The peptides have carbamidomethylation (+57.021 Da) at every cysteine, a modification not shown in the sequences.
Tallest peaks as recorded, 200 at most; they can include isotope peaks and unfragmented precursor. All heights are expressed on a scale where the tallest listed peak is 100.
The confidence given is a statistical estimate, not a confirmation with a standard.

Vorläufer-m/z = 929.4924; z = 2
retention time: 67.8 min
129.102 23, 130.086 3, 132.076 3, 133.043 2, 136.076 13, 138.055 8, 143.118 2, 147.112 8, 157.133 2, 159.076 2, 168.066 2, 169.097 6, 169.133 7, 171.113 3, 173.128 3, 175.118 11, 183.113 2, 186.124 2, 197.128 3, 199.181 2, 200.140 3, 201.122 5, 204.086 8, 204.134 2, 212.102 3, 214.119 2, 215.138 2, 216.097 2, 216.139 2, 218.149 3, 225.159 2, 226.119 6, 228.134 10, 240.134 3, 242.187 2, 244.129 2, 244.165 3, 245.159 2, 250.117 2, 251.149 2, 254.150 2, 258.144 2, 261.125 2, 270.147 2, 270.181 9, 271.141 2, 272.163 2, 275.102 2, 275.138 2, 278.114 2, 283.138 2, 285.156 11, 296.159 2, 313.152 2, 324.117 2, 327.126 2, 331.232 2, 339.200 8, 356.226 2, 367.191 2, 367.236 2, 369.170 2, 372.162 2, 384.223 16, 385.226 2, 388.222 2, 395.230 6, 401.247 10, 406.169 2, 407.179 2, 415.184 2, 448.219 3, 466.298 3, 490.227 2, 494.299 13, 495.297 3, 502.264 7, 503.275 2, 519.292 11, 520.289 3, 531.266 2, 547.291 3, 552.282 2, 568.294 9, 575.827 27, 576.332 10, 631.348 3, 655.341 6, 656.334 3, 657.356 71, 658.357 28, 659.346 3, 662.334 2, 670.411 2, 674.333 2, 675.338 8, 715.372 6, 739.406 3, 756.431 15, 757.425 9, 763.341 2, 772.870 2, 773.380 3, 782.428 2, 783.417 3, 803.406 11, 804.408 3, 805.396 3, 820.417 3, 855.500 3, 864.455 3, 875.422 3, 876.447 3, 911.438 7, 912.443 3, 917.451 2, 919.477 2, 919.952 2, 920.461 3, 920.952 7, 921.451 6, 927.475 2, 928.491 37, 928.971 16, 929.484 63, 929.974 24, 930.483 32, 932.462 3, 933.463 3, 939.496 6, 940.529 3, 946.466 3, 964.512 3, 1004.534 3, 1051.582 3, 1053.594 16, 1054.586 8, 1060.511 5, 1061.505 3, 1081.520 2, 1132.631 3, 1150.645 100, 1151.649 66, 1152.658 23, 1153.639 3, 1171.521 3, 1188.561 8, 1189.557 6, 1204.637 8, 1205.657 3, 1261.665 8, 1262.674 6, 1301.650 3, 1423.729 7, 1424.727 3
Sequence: SLIDKLQNAEDIANSAR
Posterior probability: 90%
PTMs: none | Precursor mass error: +5.9 ppm | Explained intensity: 12% | Bond coverage: 9 of 16 | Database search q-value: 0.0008 | Taxon: Nasonia vitripennis
Interpreted peaks: a(2) 173.128; y(1) 175.118; b(2)-H2O 183.113; b(2) 201.122; y(6) 631.348; b(12)-NH3++ 662.334; b(6) 670.411; y(13)++ 715.372; y(15)-H2O++ 820.417; y(8) 875.422; prec++ 929.484; y(9) 946.466; y(10) 1060.511; y(10) iso1 1061.505; y(11)-NH3 1171.521; y(11) 1188.561; y(11) iso1 1189.557; y(12) 1301.650

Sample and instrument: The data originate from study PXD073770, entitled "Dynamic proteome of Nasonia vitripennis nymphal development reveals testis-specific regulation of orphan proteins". Sample from Nasonia vitripennis. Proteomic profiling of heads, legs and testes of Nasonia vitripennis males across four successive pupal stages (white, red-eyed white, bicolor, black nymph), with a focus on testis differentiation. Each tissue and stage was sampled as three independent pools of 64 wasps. The digestion used trypsin. Instrument of acquisition: Q Exactive HF.